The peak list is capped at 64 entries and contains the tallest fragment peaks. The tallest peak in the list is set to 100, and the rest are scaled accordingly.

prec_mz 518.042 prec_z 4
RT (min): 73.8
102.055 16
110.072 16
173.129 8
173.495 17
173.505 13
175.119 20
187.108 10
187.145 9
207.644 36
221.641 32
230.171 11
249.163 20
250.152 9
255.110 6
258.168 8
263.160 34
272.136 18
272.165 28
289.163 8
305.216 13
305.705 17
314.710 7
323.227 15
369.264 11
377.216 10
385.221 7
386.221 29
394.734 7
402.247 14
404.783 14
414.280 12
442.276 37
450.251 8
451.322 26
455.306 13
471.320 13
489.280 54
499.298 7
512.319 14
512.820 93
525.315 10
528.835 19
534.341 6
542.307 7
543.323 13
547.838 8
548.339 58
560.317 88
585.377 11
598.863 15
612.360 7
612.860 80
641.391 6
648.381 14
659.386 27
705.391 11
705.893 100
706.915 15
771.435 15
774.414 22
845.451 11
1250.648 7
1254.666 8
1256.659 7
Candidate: [+304.2071]-K[+304.2071]ATDAEADVASLNR (very high, 99%)
PTMs: a TMTpro tag on the N-terminus and a TMTpro tag on K1; Explained intensity: 53%; Cleavages seen: 13 of 13
Peak identities:
175.119: y(1)
289.163: y(2)
402.247: y(3)
489.280: y(4)
560.317: y(5)
659.386: y(6)
774.414: y(7)
845.451: y(8)
369.264: b(1)++
404.783: b(2)++
455.306: b(3)++
512.820: b(4)++
548.339: b(5)++
612.860: b(6)++
648.381: b(7)++
705.893: b(8)++
272.136: y(2)-NH3
385.221: y(3)-NH3
542.307: y(5)-H2O
102.055: imm(E)
305.216: whole tag

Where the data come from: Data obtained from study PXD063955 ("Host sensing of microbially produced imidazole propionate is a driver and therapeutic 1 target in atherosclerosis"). Sample species: Mus musculus. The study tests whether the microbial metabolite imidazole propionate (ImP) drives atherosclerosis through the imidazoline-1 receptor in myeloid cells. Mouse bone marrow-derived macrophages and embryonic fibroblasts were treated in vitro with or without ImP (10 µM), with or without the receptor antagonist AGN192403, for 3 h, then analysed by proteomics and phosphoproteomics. The proteins were cleaved with trypsin. Precursors were fragmented using HCD; instrument: Orbitrap Fusion.